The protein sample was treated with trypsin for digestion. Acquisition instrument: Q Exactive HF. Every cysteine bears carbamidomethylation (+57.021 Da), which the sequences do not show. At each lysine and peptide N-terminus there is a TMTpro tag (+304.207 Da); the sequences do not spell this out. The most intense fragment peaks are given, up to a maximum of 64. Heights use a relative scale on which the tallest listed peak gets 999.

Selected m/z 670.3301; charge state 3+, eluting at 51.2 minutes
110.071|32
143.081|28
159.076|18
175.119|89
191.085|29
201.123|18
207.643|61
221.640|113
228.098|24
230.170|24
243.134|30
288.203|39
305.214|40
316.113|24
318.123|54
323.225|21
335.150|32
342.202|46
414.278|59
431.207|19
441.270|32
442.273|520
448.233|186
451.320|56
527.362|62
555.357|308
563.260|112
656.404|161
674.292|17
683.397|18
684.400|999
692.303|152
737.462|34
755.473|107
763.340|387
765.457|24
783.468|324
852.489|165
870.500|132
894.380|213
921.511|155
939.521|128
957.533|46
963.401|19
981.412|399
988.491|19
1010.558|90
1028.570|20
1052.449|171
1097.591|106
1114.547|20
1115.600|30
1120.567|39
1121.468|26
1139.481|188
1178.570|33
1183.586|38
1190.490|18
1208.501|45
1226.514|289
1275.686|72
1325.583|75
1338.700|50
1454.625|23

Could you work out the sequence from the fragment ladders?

With m/z 670.3301 and charge 3+, the precursor has a neutral mass of 2007.968 Da.

y fragments, read from the C-terminus, starting with one water and one proton (19.018):
y1 175.119: +156.101 = R
y2 335.150: +160.031 = C(+57.02)
y3 448.233: +113.083 = L/I
y4 563.260: +115.027 = D
y5 692.303: +129.043 = E
y6 763.340: +71.037 = A
y7 894.380: +131.040 = M
y8 981.412: +87.032 = S
y9 1052.449: +71.037 = A
y10 1139.481: +87.032 = S
y11 1226.514: +87.033 = S
y12 1325.583: +99.069 = V
y13 1454.625: +129.042 = E
Difference between MH+ and the last y ion: 554.35 = a gap consistent with H + L/I, after taking off the terminal +304.21

The b series goes from the N-terminus, and its starting value is a proton (1.007):
b1 442.273: +441.266 = H with the terminal +304.21
b2 555.357: +113.084 = L/I
b3 684.400: +129.043 = E
b4 783.468: +99.068 = V
b5 870.500: +87.032 = S
b6 957.533: +87.033 = S
b7 1028.570: +71.037 = A
b8 1115.600: +87.030 = S

The matched sequence, HLEVSSASMAEDLCR, has a theoretical mass of 2007.968 Da. Note that the steps do not separate L from I.

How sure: confident
Annotation:
684.400,b3
442.273,b1
981.412,y8
763.340,y6
783.468,b4
555.357,b2
1226.514,y11
894.380,y7
1139.481,y10
448.233,y3
1052.449,y9
852.489,b5-H2O
656.404,a3
692.303,y5
870.500,b5
939.521,b6-H2O
221.640,b1²⁺
563.260,y4
755.473,a4
1097.591,b8-H2O
1010.558,b7-H2O
175.119,y1
1325.583,y12
527.362,a2
414.278,a1
318.123,y2-NH3
957.533,b6
342.202,LEV internal
1208.501,y11-H2O
305.214,cleaved tag
335.150,y2
110.071,imm H
243.134,LE internal
1115.600,b8
1121.468,y10-H2O
765.457,b4-H2O
316.113,AED internal
1454.625,y13
1028.570,b7
963.401,y8-H2O
431.207,y3-NH3
159.076,SA internal
674.292,y5-H2O